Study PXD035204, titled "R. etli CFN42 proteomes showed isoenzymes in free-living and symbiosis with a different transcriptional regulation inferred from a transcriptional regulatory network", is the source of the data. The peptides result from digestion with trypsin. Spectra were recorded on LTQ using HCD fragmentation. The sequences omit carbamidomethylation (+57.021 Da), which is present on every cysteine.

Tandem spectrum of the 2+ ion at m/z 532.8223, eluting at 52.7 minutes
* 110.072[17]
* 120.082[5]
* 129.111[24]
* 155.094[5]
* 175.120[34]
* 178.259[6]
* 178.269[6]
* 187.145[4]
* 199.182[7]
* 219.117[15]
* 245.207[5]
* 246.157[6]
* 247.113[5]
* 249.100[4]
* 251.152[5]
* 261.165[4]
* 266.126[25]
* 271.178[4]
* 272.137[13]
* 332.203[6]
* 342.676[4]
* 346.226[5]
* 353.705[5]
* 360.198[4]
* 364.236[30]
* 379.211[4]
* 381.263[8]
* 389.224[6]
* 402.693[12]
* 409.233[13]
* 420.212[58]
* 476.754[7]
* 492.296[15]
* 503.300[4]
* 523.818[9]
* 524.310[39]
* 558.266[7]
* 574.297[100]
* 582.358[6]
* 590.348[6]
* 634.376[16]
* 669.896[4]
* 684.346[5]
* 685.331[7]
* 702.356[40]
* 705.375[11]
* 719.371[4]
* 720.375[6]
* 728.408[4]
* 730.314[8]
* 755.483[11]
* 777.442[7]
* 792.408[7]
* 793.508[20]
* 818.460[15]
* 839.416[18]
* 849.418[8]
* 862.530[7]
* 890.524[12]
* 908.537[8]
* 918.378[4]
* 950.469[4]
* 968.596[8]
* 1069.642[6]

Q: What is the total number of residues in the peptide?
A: The peptide has 9 residues.

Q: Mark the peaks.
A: 524.310 precursor-NH3^2 | 175.120 y1 | 364.236 int. HLL | 793.508 y7 | 110.072 H immonium | 272.137 b2 | 890.524 b8 | 523.818 precursor-H2O^2 | 908.537 y8 | 777.442 b7 | 862.530 a8 | 389.224 b7^2 | 353.705 b6^2 | 271.178 y2-NH3

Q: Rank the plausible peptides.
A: RDHLLAALR
Confidence: firm, 99%

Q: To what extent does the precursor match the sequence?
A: Calculation gives m/z 532.8198, hence an error of +4.7 ppm.